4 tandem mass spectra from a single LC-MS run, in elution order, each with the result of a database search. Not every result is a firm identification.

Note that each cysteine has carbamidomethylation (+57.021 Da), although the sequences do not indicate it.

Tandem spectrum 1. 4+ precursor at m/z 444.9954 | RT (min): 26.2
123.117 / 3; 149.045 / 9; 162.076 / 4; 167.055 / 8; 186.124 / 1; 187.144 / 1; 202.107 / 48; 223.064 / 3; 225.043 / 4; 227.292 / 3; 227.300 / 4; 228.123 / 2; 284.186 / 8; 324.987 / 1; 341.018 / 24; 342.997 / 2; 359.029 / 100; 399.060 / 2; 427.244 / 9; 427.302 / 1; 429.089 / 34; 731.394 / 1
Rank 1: ITTGSENLHVSHILQK
Conf.: tentative
Annotation: 731.394: y(13)++ | 187.144: a(2)

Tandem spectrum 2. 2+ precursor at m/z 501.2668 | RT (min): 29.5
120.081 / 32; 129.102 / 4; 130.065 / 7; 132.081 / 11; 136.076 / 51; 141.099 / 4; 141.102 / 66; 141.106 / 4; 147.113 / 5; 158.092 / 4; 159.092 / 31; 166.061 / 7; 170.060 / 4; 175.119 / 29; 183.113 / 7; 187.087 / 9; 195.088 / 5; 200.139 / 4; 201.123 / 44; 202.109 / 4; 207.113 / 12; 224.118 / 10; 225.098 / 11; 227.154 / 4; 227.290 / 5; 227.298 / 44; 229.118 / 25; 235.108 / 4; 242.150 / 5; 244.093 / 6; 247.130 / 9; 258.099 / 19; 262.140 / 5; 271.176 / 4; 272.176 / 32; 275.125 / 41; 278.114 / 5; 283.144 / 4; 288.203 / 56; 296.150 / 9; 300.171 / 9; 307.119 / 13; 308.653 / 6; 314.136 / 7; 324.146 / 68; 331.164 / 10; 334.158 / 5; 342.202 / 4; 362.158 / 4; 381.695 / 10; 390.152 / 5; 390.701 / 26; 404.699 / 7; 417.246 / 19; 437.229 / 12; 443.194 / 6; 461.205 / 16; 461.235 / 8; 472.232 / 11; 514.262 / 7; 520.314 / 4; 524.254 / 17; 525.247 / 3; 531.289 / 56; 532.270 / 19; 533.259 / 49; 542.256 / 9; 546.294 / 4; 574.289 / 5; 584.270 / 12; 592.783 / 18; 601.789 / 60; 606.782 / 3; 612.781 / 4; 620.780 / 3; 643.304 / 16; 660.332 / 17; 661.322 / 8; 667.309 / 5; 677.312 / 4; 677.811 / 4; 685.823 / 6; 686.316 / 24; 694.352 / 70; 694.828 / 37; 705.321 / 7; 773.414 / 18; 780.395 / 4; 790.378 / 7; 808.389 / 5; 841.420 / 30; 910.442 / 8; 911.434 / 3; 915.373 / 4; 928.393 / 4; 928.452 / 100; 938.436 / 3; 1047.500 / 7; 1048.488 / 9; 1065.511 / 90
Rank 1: DLLQAAQDK
Conf.: good
Annotation: 147.113: y(1) | 262.140: y(2) | 461.235: y(4) | 532.270: y(5) | 660.332: y(6) | 773.414: y(7) | 229.118: b(2) | 342.202: b(3) | 129.102: y(1)-H2O | 514.262: y(5)-H2O | 643.304: y(6)-NH3 | 201.123: a(2)
Probable co-eluting peptide: IWHHSFYNELR, 3+, precursor 501.25. Ions: 175.119: y(1) | 288.203: y(2) | 300.171: b(2) | 417.246: y(3) | 437.229: b(3) | 531.289: y(4) | 574.289: b(4) | 661.322: b(5) | 694.352: y(5) | 808.389: b(6) | 841.420: y(6) | 928.452: y(7) | 1065.511: y(8)

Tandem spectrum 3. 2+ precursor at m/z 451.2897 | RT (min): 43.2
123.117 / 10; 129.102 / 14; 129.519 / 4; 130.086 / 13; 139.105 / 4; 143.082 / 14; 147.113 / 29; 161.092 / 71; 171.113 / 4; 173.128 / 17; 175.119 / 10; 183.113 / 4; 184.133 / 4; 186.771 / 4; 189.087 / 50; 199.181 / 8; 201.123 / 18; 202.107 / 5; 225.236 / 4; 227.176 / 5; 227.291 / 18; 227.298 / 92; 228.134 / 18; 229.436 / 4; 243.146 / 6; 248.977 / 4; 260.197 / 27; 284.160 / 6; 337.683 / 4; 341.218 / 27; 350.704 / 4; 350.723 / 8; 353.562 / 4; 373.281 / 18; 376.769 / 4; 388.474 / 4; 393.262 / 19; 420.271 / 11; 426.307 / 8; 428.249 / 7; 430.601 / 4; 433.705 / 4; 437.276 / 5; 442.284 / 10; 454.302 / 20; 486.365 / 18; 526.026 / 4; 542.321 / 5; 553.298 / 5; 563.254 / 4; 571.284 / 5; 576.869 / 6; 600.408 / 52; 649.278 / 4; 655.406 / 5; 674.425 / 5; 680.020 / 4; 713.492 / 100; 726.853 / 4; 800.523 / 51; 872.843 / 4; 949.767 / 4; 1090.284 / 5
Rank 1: TSLNILIK
Conf.: firm
Annotation: 147.113: y(1) | 260.197: y(2) | 373.281: y(3) | 486.365: y(4) | 600.408: y(5) | 713.492: y(6) | 800.523: y(7) | 189.087: b(2) | 129.102: y(1)-H2O | 130.086: y(1)-NH3 | 284.160: b(3)-H2O | 161.092: a(2) | 442.284: parent-H2O++ | 173.128: internal-SL-CO | 183.113: internal-SL-H2O | 199.181: internal-IL-CO | 201.123: internal-SL | 227.176: internal-IL | 228.134: internal-LN | 341.218: internal-LNI | 428.249: internal-SLNI | 454.302: internal-LNIL

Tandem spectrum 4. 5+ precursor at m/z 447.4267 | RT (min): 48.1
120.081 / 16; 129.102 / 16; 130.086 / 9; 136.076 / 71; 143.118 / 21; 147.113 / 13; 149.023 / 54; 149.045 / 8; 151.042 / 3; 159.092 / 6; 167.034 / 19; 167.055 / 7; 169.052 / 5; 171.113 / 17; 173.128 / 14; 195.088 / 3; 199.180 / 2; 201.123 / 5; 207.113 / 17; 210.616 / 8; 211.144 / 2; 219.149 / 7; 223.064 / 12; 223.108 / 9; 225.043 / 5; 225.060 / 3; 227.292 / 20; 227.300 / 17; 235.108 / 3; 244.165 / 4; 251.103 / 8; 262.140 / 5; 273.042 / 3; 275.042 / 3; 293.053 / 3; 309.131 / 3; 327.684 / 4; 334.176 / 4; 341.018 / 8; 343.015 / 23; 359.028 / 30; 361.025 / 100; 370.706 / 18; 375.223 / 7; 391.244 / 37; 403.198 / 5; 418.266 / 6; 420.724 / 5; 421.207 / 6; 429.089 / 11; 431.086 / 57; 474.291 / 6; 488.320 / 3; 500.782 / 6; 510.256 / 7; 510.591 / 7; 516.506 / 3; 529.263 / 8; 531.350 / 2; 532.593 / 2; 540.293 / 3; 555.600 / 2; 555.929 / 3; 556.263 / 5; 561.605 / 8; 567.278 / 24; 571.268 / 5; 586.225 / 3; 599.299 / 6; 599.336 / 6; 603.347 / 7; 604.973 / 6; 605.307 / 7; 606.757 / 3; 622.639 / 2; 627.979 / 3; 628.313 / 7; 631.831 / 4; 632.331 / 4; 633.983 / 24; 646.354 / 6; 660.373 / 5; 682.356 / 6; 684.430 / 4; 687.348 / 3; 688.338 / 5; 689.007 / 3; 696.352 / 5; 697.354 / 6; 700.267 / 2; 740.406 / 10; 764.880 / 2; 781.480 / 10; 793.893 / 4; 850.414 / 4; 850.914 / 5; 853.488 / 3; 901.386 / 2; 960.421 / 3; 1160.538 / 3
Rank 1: VAYSLNGHEFDFIHDVNKK
Conf.: firm
Annotation: 147.113: y(1) | 488.320: y(4) | 603.347: y(5) | 740.406: y(6) | 370.706: y(6)++ | 853.488: y(7) | 500.782: y(8)++ | 631.831: y(10)++ | 696.352: y(11)++ | 764.880: y(12)++ | 510.256: y(12)+++ | 529.263: y(13)+++ | 850.414: y(14)++ | 567.278: y(14)+++ | 604.973: y(15)+++ | 633.983: y(16)+++ | 688.338: y(17)+++ | 171.113: b(2) | 334.176: b(3) | 421.207: b(4) | 129.102: y(1)-H2O | 130.086: y(1)-NH3 | 403.198: b(4)-H2O | 687.348: b(7)-H2O | 143.118: a(2) | 309.131: internal-NGH | 120.081: imm F | 136.076: imm Y | 510.591: y(12)+++ 13C | 605.307: y(15)+++ 13C | 632.331: y(10)++ 13C | 850.914: y(14)++ 13C

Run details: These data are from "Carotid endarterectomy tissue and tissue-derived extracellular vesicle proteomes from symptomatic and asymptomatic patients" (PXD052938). This sample is of Homo sapiens origin. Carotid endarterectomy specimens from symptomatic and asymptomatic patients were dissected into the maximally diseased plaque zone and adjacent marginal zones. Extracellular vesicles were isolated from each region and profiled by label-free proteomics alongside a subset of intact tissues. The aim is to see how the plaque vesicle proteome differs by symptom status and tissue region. The protease used was trypsin. Acquisition details: instrument Orbitrap Exploris 480, fragmentation HCD.